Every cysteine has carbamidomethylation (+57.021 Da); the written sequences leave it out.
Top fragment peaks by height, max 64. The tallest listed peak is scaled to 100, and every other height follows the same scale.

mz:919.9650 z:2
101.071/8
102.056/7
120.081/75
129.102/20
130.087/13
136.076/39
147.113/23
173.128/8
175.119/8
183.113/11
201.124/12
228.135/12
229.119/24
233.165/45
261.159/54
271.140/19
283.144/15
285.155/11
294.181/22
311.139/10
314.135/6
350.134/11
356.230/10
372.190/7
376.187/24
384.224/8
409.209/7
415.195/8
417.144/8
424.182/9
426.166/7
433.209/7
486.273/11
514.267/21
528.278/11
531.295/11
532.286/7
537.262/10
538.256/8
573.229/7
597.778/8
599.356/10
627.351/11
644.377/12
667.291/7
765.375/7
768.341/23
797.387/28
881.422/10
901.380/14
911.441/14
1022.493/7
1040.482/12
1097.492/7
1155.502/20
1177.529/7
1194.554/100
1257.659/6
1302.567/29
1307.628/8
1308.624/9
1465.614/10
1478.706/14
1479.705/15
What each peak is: 102.056 imm E, 120.081 imm F, 129.102 y1-H2O, 130.087 y1-NH3, 147.113 y1, 201.124 int(DI-CO), 228.135 int(NL), 229.119 int(DI), 233.165 a2, 261.159 b2, 271.140 int(VGN), 285.155 int(GNL), 294.181 y2, 314.135 int(PTD), 384.224 int(VGNL), 409.209 y3, 514.267 b5-NH3, 531.295 b5, 538.256 y4, 597.778 y10²⁺, 627.351 b6-NH3, 644.377 b6, 667.291 y5, 768.341 y6, 881.422 y7, 1097.492 y9, 1177.529 y10-NH3, 1194.554 y10, 1307.628 y11, 1308.624 y11 isotope, 1478.706 y13, 1479.705 y13 isotope
Peptide: LFVGNLPTDITEEDFK with an M+1 precursor
Conf.: 90%
Runners-up: none
Modifications: none
Formula: C84H128N18O28
Calculated monoisotopic mass: 1836.9145 Da
Bonds covered: 12 of 15
Source protein: Paraspeckle component 1 (PSPC1, Q8WXF1)
Residues: 84-99
Order not fixed by the main ion series: L1-F2, G4-N5, T8-D9

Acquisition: Taxon: Homo sapiens. The sample: material: cell line; strain: A2780CP70. Peptides were generated by digestion with trypsin. The method of fragmentation was HCD.